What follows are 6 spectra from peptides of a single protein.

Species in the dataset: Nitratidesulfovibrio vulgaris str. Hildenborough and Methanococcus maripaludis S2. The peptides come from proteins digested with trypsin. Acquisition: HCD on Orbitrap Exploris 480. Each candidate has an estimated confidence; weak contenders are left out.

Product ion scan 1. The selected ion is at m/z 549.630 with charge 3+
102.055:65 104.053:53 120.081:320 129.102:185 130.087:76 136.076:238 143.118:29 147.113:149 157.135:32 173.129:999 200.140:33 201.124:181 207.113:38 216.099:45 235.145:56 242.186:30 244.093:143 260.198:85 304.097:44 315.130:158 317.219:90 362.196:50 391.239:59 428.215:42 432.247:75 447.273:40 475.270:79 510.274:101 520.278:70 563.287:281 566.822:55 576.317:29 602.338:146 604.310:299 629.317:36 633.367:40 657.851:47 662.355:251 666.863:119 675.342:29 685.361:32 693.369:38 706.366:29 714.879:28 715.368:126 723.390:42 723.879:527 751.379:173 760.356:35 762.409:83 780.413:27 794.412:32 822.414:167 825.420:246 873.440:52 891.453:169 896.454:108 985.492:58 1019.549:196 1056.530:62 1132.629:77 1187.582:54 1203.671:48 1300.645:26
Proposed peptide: SLNEAIKEEIEMIK
Estimated confidence: almost certain, 99%
Peak assignments: 147.113 is y1; 260.198 is y2; 391.239 is y3; 520.278 is y4; 633.367 is y5; 762.409 is y6; 891.453 is y7; 1019.549 is y8; 510.274 is y8++; 1132.629 is y9; 566.822 is y9++; 1203.671 is y10; 602.338 is y10++; 666.863 is y11++; 723.879 is y12++; 201.124 is b2; 129.102 is y1-H2O; 130.087 is y1-NH3; 242.186 is y2-H2O; 873.440 is y7-H2O; 657.851 is y11-H2O++; 714.879 is y12-H2O++; 715.368 is y12-NH3++; 173.129 is a2; 216.099 is internal-NE-CO; 244.093 is internal-NE; 315.130 is internal-NEA; 428.215 is internal-LNEA; 102.055 is Imm-E; 104.053 is Imm-M

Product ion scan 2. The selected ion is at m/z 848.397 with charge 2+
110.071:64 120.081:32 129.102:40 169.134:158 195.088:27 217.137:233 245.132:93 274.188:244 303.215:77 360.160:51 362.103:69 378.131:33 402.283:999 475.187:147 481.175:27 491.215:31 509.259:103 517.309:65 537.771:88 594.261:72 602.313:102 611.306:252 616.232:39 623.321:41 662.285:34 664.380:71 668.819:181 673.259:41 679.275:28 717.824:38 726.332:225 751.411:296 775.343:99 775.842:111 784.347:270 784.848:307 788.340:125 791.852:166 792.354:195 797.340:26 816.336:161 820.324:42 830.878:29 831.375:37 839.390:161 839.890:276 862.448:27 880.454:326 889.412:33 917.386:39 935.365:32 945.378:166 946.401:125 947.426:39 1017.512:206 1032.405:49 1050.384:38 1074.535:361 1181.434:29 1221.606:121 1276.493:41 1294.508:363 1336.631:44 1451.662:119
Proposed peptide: LMDDFGHESFDVRK
Estimated confidence: almost certain, 99%
Peak assignments: 303.215 is y2; 402.283 is y3; 517.309 is y4; 664.380 is y5; 751.411 is y6; 880.454 is y7; 1017.512 is y8; 509.259 is y8++; 1074.535 is y9; 537.771 is y9++; 1221.606 is y10; 611.306 is y10++; 1336.631 is y11; 668.819 is y11++; 1451.662 is y12; 726.332 is y12++; 791.852 is y13++; 245.132 is b2; 360.160 is b3; 475.187 is b4; 679.275 is b6; 816.336 is b7; 945.378 is b8; 1032.405 is b9; 1294.508 is b11; 775.343 is b13++; 129.102 is y1-H2O; 862.448 is y7-H2O; 717.824 is y12-NH3++; 1276.493 is b11-H2O; 217.137 is a2; 788.340 is a7; 917.386 is a8; 839.390 is p-H2O++; 839.890 is p-NH3++; 195.088 is internal-GH; 362.103 is internal-MDD; 378.131 is internal-DDF; 110.071 is Imm-H; 120.081 is Imm-F; 775.842 is b13++ M+1; 792.354 is y13++ M+1

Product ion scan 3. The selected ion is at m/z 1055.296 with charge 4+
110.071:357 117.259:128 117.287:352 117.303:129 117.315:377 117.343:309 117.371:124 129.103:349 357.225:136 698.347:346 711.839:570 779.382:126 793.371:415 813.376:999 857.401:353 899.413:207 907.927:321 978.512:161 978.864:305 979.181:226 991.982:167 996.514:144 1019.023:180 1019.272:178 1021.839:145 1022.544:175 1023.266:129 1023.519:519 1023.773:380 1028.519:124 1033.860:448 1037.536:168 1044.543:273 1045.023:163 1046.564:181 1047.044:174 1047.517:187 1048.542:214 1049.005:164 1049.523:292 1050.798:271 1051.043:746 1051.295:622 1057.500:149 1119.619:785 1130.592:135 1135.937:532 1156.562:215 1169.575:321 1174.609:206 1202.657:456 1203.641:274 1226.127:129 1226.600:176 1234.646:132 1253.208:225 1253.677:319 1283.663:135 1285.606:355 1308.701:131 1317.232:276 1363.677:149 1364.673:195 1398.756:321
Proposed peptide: TVRPEDDPFVEHYQTPAILEILYKEDPEFRKSVEK
Estimated confidence: almost certain, 99%
Peak assignments: 1119.619 is y9; 1234.646 is y10; 1363.677 is y11; 1202.657 is y20++; 1253.208 is y21++; 1317.232 is y22++; 1398.756 is y23++; 978.512 is y24+++; 1135.937 is y28+++; 357.225 is b3; 698.347 is b6; 813.376 is b7; 1057.500 is b9; 1156.562 is b10; 1285.606 is b11; 711.839 is b12++; 793.371 is b13++; 857.401 is b14++; 907.927 is b15++; 991.982 is b17++; 1169.575 is b20++; 1226.127 is b21++; 1033.860 is b26+++; 129.103 is y1-H2O; 996.514 is y16-H2O++; 1308.701 is y22-NH3++; 899.413 is b15-NH3++; 1050.798 is p-H2O++++; 1051.043 is p-NH3++++; 110.071 is Imm-H; 1051.295 is p-NH3++++ M+1; 1364.673 is y11 M+1

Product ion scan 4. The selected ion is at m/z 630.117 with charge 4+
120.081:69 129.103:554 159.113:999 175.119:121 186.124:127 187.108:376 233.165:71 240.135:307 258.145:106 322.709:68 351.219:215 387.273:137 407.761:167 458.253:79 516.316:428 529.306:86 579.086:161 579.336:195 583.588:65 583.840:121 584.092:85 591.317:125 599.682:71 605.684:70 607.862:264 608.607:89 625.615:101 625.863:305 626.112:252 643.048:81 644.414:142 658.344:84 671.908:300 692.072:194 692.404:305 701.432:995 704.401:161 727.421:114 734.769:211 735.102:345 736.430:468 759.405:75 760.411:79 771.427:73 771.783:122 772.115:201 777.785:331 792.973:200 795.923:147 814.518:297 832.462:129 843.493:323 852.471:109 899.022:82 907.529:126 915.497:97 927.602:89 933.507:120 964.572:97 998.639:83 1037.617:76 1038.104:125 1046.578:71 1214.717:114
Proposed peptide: SVEKFIQTIEKSEALIGKEVLR
Estimated confidence: almost certain, 99%
Peak assignments: 175.119 is y1; 387.273 is y3; 516.316 is y4; 644.414 is y5; 322.709 is y5++; 701.432 is y6; 351.219 is y6++; 814.518 is y7; 407.761 is y7++; 927.602 is y8; 998.639 is y9; 1214.717 is y11; 607.862 is y11++; 671.908 is y12++; 736.430 is y13++; 792.973 is y14++; 843.493 is y15++; 907.529 is y16++; 643.048 is y17+++; 692.072 is y18+++; 734.769 is y19+++; 777.785 is y20+++; 583.588 is y20++++; 187.108 is b2; 591.317 is b5; 704.401 is b6; 832.462 is b7; 933.507 is b8; 760.411 is b13++; 795.923 is b14++; 852.471 is b15++; 727.421 is y13-H2O++; 915.497 is b8-H2O; 458.253 is b8-H2O++; 159.113 is a2; 625.615 is p-H2O++++; 625.863 is p-NH3++++; 186.124 is internal-GK; 240.135 is internal-EK-H2O; 258.145 is internal-EK; 120.081 is Imm-F; 583.840 is y20++++ M+1; 584.092 is y20++++ M+2; 626.112 is p-NH3++++ M+1; 692.404 is y18+++ M+1; 735.102 is y19+++ M+1

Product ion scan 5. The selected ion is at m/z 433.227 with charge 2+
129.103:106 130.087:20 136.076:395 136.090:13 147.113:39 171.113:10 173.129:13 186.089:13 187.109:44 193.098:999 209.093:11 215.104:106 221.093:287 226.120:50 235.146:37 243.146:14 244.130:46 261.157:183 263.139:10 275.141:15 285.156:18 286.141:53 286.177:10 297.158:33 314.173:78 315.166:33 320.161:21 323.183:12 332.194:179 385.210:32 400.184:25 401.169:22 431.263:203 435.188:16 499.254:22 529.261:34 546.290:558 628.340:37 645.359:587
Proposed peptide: GYVDVANK
Estimated confidence: almost certain, 99%
Peak assignments: 147.113 is y1; 261.157 is y2; 332.194 is y3; 431.263 is y4; 546.290 is y5; 645.359 is y6; 323.183 is y6++; 221.093 is b2; 320.161 is b3; 435.188 is b4; 129.103 is y1-H2O; 130.087 is y1-NH3; 243.146 is y2-H2O; 244.130 is y2-NH3; 315.166 is y3-NH3; 529.261 is y5-NH3; 193.098 is a2; 171.113 is internal-VA; 186.089 is internal-AN; 187.109 is internal-VD-CO; 215.104 is internal-VD; 235.146 is internal-YV-CO; 263.139 is internal-YV; 285.156 is internal-VAN; 286.141 is internal-DVA; 314.173 is internal-VDV; 385.210 is internal-VDVA; 400.184 is internal-DVAN; 136.076 is Imm-Y

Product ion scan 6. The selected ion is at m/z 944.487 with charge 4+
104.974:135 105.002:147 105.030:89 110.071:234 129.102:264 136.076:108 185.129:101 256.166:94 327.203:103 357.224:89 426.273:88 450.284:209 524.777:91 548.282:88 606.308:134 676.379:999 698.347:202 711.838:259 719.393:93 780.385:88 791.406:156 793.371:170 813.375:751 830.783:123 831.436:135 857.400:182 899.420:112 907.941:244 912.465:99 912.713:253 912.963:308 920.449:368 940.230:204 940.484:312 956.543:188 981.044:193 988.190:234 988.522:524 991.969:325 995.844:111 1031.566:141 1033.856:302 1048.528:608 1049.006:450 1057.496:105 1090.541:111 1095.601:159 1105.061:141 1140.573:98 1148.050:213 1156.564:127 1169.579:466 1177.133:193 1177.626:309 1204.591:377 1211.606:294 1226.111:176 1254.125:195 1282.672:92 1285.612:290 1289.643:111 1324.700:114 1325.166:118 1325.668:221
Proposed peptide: TVRPEDDPFVEHYQTPAILEILYKEDPEFRK
Estimated confidence: almost certain, 99%
Peak assignments: 450.284 is y3; 676.379 is y5; 791.406 is y6; 920.449 is y7; 524.777 is y8++; 1211.606 is y9; 606.308 is y9++; 1324.700 is y10; 719.393 is y11++; 981.044 is y16++; 1031.566 is y17++; 1095.601 is y18++; 1177.133 is y19++; 830.783 is y20+++; 988.190 is y24+++; 357.224 is b3; 698.347 is b6; 813.375 is b7; 1057.496 is b9; 1156.564 is b10; 1285.612 is b11; 711.838 is b12++; 793.371 is b13++; 857.400 is b14++; 991.969 is b17++; 1105.061 is b19++; 1169.579 is b20++; 1226.111 is b21++; 1282.672 is b22++; 1033.856 is b26+++; 129.102 is y1-H2O; 899.420 is b15-NH3++; 940.230 is p-NH3++++; 185.129 is internal-AI; 110.071 is Imm-H; 136.076 is Imm-Y; 940.484 is p-NH3++++ M+1; 988.522 is y24+++ M+1; 1177.626 is y19++ M+1

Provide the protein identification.
DUF2193 domain-containing protein (MMP0961, Q6LYM9, Methanococcus maripaludis).

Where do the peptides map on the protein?
GYVDVANK (38-45), TVRPEDDPFVEHYQTPAILEILYKEDPEFRK (77-107), TVRPEDDPFVEHYQTPAILEILYKEDPEFRKSVEK (77-111), SVEKFIQTIEKSEALIGKEVLR (108-129), SLNEAIKEEIEMIK (198-211), LMDDFGHESFDVRK (224-237).

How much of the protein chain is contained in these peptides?
Coverage by residue: 89 of 499 (18%).